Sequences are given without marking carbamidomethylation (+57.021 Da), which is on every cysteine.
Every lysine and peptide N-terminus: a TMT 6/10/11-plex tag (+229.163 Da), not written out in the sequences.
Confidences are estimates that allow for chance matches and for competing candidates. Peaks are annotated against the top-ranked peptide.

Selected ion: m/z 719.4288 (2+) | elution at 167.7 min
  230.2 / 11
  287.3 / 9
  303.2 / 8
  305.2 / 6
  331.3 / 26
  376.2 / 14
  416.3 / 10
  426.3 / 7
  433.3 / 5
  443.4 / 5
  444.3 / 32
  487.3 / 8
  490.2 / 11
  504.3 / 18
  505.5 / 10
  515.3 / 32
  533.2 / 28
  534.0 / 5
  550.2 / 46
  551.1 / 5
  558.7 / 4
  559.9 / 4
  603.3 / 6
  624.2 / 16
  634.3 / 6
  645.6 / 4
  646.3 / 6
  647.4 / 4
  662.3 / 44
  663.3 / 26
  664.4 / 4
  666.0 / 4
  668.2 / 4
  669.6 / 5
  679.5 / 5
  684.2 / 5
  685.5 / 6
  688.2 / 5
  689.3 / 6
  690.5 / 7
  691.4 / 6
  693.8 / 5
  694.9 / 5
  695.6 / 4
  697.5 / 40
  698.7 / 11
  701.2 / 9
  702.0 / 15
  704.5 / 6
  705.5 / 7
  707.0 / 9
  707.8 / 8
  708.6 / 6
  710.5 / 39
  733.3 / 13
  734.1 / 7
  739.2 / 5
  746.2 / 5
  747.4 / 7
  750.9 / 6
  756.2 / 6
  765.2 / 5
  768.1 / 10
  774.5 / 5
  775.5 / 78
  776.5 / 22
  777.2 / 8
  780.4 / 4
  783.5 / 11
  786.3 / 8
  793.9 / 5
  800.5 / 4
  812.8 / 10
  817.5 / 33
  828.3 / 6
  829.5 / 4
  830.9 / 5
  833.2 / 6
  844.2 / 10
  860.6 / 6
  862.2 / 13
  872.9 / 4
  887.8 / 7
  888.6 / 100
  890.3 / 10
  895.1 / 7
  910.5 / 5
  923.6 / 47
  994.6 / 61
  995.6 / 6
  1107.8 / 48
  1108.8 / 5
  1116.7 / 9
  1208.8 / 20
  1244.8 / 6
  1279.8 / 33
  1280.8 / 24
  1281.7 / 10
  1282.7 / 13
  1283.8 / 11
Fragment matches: a_1+ at 303.2 | y_2-NH3+ at 305.2 | b_1+ at 331.3 | a_2+ at 416.3 | b_2-H2O+ at 426.3 | b_2+ at 444.3 | a_3+ at 487.3 | b_3+ at 515.3 | y_4-NH3+ at 533.2 | y_4+ at 550.2 | y_4+ isotope at 551.1 | y_5-NH3+ at 646.3 | b_4+ at 662.3 | prec-H2O++ at 710.5 | b_5+ at 775.5 | b_6+ at 888.6 | y_7+ at 923.6 | y_8+ at 994.6 | y_8+ isotope at 995.6 | y_9+ at 1107.8 | y_9+ isotope at 1108.8 | b_8+ at 1116.7
Candidate sequences:
1. TIAFLLPMFR - 99%
Molecular formula: C67[13C]4H113N14[15N]O14S
Theoretical neutral mass: 1436.8417 Da
Mass error: +1.0 ppm
Intensity explained: 48%
Cleavages seen: 7 of 9
Species: Homo sapiens
Measured neutral mass: 1436.843 Da
Order not fixed by the main ion series: P7-M8, F9-R10

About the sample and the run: Sample: Homo sapiens. The sample: material: cells; health: high grade serous ovarian cancer; extract: acetyl-lysine peptide enrichment (acetylome); multiplexed conditions: cell line pairs (platinum-sensitive and resistant), carboplatin 8 h, 24 h or vehicle, plus bridge channel. Digestion was done with trypsin. Which instrument and fragmentation? Orbitrap Fusion and CID. Expect fragment mass errors of up to 0.5 m/z.